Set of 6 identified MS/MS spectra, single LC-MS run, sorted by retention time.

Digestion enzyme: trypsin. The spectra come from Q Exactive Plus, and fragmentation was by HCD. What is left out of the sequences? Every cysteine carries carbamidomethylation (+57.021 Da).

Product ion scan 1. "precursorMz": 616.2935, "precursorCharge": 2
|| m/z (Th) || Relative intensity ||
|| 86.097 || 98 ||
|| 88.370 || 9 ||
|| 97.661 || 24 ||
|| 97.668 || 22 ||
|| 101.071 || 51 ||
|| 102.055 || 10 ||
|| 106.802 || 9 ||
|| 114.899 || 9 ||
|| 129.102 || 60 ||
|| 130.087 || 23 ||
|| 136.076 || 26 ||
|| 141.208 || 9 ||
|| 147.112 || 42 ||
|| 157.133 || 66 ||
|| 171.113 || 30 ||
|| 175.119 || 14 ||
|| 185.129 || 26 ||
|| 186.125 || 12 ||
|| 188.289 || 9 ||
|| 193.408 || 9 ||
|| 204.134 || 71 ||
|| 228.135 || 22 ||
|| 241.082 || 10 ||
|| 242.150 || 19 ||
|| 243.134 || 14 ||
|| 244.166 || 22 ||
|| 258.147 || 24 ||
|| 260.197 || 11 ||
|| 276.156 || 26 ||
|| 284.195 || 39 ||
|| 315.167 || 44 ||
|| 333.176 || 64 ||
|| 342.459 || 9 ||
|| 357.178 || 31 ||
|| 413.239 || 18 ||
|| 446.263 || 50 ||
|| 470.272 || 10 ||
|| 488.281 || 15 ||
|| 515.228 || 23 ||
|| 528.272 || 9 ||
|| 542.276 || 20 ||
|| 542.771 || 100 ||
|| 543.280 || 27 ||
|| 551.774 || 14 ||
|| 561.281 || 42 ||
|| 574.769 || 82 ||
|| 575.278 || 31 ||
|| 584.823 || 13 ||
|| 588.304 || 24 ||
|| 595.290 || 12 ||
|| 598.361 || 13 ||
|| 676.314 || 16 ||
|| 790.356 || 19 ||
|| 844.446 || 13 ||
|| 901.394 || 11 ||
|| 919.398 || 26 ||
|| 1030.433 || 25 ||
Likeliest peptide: ALQENDGDIEK
How sure: 98%
Elemental formula: C50H82N14O22 | Precursor error: -0.3 ppm | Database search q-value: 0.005 | Stretches of unproven order: A1-L2, G7-I9
Assignments:
86.097 L/I immonium
101.071 Q immonium
102.055 E immonium
129.102 y1-H2O
130.087 y1-NH3
147.112 y1
157.133 a2
185.129 b2
258.147 y2-H2O
276.156 y2
515.228 y9-H2O++
543.280 y5-H2O
561.281 y5
676.314 y6
790.356 y7
901.394 y8-H2O
919.398 y8
1030.433 y9-NH3

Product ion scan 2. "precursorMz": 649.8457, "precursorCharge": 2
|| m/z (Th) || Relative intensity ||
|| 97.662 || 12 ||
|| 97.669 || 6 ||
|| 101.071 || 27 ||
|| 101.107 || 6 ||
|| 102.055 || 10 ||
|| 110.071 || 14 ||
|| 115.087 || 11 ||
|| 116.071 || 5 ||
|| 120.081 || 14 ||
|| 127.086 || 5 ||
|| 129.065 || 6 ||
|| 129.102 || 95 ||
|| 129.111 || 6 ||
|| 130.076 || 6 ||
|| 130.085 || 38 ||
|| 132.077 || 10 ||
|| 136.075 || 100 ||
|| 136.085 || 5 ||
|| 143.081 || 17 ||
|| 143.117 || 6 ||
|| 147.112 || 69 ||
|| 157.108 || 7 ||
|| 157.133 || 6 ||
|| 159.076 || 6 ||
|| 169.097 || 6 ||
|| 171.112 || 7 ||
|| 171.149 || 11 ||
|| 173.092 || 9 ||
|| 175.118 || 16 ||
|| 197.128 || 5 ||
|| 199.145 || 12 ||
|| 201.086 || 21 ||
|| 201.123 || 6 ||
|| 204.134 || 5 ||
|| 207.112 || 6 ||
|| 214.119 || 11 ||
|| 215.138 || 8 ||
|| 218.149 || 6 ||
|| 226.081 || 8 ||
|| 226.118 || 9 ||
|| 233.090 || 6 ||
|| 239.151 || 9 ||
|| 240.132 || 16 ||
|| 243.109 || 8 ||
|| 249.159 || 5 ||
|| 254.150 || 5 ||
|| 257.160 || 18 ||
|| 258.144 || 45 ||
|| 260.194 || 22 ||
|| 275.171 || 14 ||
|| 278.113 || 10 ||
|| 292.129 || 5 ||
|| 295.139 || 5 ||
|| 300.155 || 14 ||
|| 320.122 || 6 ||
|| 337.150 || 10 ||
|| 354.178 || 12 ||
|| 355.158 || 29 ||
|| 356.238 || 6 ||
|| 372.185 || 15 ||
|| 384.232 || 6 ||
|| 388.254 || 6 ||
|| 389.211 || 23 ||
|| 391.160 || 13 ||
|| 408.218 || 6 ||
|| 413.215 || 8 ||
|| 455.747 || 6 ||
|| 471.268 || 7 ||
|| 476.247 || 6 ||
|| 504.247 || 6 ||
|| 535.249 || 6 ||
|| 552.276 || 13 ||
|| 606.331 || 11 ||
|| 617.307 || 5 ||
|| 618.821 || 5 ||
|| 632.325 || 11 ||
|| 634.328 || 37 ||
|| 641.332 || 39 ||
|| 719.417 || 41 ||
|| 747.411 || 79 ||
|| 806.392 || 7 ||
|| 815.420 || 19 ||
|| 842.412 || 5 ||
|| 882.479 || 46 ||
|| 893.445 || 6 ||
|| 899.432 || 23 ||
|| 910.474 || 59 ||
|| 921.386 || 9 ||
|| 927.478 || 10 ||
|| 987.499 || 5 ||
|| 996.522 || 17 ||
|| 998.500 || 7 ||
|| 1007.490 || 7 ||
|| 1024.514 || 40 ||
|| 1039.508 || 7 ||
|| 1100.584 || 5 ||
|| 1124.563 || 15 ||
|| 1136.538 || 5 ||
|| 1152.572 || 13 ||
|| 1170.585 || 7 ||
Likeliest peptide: RGAVSYLYNQK
How sure: 99%
Elemental formula: C58H91N17O17 | Precursor error: -0.8 ppm | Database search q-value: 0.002 | Stretches of unproven order: R1-V4
Assignments:
101.071 Q immonium
101.107 K immonium
129.065 internal GA
129.102 y1-H2O
129.111 a1
130.085 y1-NH3
136.075 Y immonium
143.117 internal AV-CO
147.112 y1
171.112 internal AV
243.109 internal NQ
257.160 y2-H2O
258.144 y2-NH3
275.171 y2
278.113 internal YN
356.238 a4
372.185 y3-NH3
384.232 b4
389.211 y3
471.268 b5
504.247 b9-NH3++
535.249 y4-NH3
552.276 y4
606.331 a6
617.307 b6-NH3
634.328 b6
641.332 prec-NH3++
719.417 a7
747.411 b7
882.479 a8
893.445 b8-NH3
910.474 b8
996.522 y8-H2O
1007.490 b9-NH3
1024.514 b9
1124.563 y10-H2O
1152.572 b10

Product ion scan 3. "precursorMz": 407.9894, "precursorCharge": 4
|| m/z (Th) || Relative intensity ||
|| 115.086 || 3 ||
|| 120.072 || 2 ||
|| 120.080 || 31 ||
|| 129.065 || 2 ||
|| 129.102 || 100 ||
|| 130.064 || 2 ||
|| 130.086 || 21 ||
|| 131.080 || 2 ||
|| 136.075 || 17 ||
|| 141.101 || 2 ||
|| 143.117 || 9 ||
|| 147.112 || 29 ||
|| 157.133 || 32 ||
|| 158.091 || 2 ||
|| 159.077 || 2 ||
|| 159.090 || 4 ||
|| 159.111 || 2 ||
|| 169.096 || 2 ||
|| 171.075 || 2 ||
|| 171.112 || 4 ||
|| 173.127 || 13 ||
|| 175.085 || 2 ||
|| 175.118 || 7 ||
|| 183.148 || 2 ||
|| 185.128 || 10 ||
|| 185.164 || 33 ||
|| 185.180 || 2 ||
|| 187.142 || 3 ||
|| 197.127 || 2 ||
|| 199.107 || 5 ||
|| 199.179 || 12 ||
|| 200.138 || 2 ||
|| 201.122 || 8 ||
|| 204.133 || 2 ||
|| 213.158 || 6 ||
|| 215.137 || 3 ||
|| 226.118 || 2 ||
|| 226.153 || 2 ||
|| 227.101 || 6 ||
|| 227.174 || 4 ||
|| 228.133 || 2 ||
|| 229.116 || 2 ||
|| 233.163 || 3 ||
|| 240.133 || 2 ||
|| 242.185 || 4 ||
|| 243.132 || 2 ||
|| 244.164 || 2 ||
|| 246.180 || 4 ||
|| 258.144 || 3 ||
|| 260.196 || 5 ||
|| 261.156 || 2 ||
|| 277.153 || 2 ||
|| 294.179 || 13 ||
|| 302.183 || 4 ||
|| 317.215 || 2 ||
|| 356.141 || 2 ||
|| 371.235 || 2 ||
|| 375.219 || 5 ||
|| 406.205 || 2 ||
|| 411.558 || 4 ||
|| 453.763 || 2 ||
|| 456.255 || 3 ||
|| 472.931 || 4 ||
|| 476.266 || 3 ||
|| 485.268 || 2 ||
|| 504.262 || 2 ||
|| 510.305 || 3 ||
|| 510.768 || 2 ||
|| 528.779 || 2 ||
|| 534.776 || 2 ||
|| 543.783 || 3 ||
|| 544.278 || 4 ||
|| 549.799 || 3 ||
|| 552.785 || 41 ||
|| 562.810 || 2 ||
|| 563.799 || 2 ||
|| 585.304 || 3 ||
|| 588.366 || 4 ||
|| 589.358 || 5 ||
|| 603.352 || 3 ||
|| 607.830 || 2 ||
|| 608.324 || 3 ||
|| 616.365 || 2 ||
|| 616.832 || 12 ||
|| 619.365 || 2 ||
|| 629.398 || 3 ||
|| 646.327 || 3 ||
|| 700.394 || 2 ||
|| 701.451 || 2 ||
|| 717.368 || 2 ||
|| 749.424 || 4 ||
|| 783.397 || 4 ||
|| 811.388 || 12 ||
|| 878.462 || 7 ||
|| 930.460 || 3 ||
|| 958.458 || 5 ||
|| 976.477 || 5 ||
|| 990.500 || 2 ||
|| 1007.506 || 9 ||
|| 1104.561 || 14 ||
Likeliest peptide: VIAIKPEEVRAEFK
How sure: 98%
Elemental formula: C75H125N19O21 | Precursor error: -0.8 ppm | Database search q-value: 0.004 | Stretches of unproven order: V1-I2, A3-I4, V9-E12
Assignments:
120.080 F immonium
129.102 y1-H2O
130.086 y1-NH3
147.112 y1
185.164 a2
213.158 b2
277.153 y2-NH3
294.179 y2
356.141 internal PEE
375.219 y6++
411.558 y10+++
456.255 internal EVRA
472.931 y12+++
504.262 y8++
543.783 y9-H2O++
544.278 y9-NH3++
552.785 y9++
607.830 y10-H2O++
608.324 y10-NH3++
616.832 y10++
749.424 y6
878.462 y7
1007.506 y8
1104.561 y9

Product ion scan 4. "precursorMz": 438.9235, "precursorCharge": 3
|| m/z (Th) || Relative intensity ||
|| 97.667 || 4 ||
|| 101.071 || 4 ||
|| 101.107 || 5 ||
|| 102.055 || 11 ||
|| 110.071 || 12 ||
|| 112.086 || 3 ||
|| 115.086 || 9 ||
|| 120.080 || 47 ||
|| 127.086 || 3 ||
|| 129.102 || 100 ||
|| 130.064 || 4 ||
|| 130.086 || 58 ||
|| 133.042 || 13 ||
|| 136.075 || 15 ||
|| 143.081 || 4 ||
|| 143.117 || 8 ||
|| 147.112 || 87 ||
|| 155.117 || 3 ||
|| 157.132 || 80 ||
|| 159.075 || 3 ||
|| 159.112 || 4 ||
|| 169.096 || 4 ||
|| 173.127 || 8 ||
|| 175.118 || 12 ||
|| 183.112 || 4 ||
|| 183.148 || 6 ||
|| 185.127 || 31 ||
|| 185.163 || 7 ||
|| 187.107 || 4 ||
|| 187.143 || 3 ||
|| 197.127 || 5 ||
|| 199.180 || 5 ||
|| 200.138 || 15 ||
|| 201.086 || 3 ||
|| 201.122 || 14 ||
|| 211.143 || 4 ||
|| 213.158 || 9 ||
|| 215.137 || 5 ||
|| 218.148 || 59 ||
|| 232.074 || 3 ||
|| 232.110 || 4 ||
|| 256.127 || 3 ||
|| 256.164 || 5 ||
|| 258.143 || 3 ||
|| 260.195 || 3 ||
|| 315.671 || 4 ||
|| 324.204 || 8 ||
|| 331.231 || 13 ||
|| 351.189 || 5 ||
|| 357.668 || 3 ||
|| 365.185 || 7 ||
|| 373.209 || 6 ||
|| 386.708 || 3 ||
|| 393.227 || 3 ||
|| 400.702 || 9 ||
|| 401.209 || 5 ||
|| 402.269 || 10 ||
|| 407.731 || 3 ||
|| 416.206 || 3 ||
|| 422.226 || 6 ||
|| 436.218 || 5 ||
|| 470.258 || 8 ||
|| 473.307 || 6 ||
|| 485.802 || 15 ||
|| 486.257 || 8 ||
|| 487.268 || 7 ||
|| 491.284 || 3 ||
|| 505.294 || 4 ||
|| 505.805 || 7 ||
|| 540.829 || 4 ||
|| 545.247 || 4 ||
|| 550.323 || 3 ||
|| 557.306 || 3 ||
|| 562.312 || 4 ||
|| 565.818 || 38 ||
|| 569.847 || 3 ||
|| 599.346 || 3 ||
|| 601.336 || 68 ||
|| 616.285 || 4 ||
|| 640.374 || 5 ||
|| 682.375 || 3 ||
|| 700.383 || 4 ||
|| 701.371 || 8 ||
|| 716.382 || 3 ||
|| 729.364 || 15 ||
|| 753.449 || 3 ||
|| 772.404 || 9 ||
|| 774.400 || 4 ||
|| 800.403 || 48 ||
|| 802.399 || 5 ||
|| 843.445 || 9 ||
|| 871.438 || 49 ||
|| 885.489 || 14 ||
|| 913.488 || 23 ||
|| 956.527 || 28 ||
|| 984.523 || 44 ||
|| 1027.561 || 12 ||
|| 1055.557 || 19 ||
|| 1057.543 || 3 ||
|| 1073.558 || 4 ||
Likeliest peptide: LACVREIAALAK
How sure: 99%
Elemental formula: C57H103N17O16S | Precursor error: -0.2 ppm | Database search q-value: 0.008 | Stretches of unproven order: V4-E6
Assignments:
101.107 K immonium
102.055 E immonium
112.086 R-NH3 immonium
115.086 internal AA-CO
129.102 y1-H2O
130.086 y1-NH3
133.042 C(cam) immonium
143.081 internal AA
147.112 y1
157.132 a2
185.127 b2
200.138 y2-H2O
201.122 y2-NH3
218.148 y2
232.074 internal AC
256.164 internal IAA
324.204 y9+++
331.231 y3
365.185 b6++
402.269 y4
416.206 internal CVR
473.307 y5
485.802 y9++
545.247 internal CVRE
557.306 y10-NH3++
565.818 y10++
601.336 y11++
701.371 a6
729.364 b6
885.489 a8
913.488 b8
956.527 a9
984.523 b9

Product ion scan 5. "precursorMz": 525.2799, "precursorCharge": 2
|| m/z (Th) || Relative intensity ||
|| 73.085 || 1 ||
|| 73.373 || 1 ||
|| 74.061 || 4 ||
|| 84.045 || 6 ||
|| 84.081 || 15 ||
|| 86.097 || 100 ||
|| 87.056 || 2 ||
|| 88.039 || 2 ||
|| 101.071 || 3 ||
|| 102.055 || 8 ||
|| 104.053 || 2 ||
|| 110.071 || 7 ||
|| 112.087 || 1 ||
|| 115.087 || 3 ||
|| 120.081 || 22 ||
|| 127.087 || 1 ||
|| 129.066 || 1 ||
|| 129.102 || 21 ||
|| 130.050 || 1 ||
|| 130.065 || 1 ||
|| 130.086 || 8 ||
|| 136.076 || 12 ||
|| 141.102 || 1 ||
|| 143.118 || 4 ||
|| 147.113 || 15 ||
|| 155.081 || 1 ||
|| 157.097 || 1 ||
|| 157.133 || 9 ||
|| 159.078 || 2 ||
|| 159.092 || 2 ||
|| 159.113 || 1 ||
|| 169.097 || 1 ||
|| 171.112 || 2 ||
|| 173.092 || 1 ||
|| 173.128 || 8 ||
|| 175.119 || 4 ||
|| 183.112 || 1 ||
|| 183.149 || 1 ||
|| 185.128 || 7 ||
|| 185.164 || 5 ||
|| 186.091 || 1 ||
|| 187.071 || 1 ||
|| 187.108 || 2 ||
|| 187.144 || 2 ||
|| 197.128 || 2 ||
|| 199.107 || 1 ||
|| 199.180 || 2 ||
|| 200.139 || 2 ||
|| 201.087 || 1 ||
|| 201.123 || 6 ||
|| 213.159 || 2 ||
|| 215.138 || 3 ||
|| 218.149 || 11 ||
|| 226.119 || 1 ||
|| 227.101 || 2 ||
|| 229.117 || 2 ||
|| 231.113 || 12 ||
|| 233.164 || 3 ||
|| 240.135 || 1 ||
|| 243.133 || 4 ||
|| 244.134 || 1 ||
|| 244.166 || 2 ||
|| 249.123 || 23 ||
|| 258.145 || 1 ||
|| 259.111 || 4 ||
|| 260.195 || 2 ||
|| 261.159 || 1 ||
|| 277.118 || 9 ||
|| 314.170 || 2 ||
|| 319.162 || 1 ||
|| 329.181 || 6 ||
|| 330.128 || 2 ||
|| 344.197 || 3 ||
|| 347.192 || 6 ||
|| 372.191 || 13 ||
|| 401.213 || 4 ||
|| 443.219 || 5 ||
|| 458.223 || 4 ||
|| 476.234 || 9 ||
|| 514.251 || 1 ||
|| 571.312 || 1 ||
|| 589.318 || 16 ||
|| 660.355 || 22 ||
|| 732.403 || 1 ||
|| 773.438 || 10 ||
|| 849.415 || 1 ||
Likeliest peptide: EFLALEEAK
How sure: 99%
Elemental formula: C48H76N10O16 | Precursor error: +1.1 ppm | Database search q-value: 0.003 | Stretches of unproven order: E1-F2
Assignments:
84.045 E-H2O immonium
84.081 K-NH3 immonium
86.097 L/I immonium
102.055 a1
120.081 F immonium
129.102 y1-H2O
130.086 y1-NH3
147.113 y1
157.133 internal LA-CO
173.092 internal EA-CO
185.128 internal LA
200.139 y2-H2O
201.087 internal EA
201.123 y2-NH3
215.138 internal LE-CO
218.149 y2
233.164 internal FL-CO
243.133 internal LE
249.123 a2
261.159 internal FL
277.118 b2
314.170 internal ALE
329.181 y3-H2O
330.128 internal EEA
347.192 y3
372.191 b3-H2O
458.223 y4-H2O
476.234 y4
571.312 y5-H2O
589.318 y5
660.355 y6
773.438 y7

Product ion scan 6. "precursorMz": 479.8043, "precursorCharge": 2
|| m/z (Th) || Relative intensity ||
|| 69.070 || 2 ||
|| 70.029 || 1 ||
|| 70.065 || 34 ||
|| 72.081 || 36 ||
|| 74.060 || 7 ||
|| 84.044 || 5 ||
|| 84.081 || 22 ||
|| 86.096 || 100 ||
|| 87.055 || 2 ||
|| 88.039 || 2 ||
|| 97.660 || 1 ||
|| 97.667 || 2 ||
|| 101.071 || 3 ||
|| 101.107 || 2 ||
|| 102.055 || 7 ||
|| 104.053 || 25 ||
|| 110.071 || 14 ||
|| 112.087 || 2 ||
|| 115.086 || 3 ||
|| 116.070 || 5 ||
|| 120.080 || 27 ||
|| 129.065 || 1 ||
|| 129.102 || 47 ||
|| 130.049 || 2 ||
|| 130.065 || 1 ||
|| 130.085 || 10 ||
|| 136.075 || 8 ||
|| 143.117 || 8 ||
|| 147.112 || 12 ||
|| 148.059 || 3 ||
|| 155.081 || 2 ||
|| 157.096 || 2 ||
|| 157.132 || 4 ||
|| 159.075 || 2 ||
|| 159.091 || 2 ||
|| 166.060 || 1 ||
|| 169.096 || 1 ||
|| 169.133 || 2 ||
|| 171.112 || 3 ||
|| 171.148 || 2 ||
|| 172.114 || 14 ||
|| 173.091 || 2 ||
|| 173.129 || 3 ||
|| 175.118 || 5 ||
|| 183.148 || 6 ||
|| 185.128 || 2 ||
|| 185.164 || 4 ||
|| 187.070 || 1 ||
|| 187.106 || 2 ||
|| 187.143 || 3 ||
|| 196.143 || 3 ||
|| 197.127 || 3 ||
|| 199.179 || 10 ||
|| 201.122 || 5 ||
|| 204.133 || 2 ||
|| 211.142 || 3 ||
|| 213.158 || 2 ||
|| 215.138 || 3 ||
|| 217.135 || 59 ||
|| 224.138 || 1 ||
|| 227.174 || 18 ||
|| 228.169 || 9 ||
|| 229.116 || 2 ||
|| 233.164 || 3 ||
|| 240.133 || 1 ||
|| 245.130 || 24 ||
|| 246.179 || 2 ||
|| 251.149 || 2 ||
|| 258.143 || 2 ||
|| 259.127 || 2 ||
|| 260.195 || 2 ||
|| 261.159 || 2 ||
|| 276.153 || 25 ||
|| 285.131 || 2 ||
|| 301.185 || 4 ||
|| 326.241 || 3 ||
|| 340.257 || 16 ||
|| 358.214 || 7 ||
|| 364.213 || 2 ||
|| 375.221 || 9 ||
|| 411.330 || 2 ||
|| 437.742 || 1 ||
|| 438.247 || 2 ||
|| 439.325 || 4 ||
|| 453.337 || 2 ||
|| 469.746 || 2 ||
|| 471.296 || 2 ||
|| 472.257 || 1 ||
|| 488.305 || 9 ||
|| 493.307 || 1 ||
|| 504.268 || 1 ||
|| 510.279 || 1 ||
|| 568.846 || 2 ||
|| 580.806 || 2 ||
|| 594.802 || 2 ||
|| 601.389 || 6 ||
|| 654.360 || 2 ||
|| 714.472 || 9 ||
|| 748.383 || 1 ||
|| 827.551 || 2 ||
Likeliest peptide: MLLILVKE
How sure: 98%
Elemental formula: C45H83N9O11S | Precursor error: +0.8 ppm | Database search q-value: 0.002 | Stretches of unproven order: none
Assignments:
72.081 V immonium
84.044 E-H2O immonium
84.081 K-NH3 immonium
86.096 L/I immonium
101.107 K immonium
102.055 E immonium
104.053 M immonium
130.049 y1-H2O
148.059 y1
185.164 internal LV-CO
199.179 internal LL-CO
213.158 internal LV
217.135 a2
227.174 internal LL
228.169 internal VK
245.130 b2
258.143 y2-H2O
259.127 y2-NH3
276.153 y2
326.241 internal ILV
340.257 internal LLI
358.214 b3
375.221 y3
439.325 internal LILV
453.337 internal LLIL
471.296 b4
488.305 y4
601.389 y5
714.472 y6
827.551 y7